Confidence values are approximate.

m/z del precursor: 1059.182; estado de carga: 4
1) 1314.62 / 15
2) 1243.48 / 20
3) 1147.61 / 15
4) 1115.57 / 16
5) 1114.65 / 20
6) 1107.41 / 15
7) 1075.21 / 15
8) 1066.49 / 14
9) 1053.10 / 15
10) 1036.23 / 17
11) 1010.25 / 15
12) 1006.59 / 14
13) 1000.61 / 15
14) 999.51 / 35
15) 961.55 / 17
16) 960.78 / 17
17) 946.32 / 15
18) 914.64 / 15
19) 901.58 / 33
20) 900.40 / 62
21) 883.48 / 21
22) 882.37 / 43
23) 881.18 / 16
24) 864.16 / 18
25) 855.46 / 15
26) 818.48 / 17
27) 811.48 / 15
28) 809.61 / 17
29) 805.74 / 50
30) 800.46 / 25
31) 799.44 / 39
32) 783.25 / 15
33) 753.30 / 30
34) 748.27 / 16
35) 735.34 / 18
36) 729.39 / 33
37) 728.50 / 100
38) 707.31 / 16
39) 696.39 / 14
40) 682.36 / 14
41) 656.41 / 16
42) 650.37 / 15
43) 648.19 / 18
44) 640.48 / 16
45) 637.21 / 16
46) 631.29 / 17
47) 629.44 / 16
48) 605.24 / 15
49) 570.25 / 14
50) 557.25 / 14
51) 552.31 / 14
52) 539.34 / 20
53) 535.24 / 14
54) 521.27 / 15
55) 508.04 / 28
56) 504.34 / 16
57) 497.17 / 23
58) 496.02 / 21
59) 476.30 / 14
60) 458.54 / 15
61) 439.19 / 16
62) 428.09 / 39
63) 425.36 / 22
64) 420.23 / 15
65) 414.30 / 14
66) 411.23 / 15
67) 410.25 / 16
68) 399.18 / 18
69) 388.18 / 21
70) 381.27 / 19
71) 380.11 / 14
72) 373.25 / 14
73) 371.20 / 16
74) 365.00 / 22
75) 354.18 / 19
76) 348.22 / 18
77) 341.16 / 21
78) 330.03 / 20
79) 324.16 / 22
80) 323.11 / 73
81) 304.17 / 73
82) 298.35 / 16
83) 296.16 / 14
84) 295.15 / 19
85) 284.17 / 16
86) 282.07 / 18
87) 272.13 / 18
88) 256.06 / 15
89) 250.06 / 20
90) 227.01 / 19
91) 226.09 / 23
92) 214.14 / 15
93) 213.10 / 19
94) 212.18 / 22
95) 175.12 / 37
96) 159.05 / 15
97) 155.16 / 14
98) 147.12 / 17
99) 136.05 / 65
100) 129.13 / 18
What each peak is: -
Best candidate: unidentified
Observed mass: 4232.699 Da

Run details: Sample from Mus musculus. Acquired on Orbitrap Fusion Lumos. Fragment masses are of low resolution, good to about 0.5 m/z.